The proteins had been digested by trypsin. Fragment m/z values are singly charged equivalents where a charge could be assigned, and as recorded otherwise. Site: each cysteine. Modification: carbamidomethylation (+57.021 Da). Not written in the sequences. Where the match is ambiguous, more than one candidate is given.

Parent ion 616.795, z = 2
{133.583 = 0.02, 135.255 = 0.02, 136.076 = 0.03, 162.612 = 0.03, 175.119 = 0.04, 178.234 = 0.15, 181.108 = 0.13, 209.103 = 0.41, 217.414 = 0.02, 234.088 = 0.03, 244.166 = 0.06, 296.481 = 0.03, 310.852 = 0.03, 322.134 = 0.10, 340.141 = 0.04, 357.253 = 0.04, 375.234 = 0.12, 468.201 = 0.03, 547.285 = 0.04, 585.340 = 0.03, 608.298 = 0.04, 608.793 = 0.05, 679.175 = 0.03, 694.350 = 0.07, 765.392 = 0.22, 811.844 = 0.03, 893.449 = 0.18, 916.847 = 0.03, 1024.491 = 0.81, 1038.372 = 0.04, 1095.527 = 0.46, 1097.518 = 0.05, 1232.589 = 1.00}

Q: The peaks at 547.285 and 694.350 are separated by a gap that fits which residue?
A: The separation is 147.065, consistent with phenylalanine (F) at residue mass 147.068.

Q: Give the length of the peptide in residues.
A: It has 11 residues.

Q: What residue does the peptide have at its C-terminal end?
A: Arginine (R).

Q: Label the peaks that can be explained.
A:
| m/z | ion |
|---|---|
| 175.119 | y1 |
| 181.108 | a2 |
| 209.103 | b2 |
| 322.134 | b3-H2O |
| 340.141 | b3 |
| 375.234 | y3 |
| 468.201 | b4 |
| 547.285 | y5 |
| 694.350 | y6 |
| 765.392 | y7 |
| 893.449 | y8 |
| 1024.491 | y9 |
| 1095.527 | y10 |
| 1232.589 | precursor |

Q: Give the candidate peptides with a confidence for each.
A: HAMQAFGDSLR, confident, 99%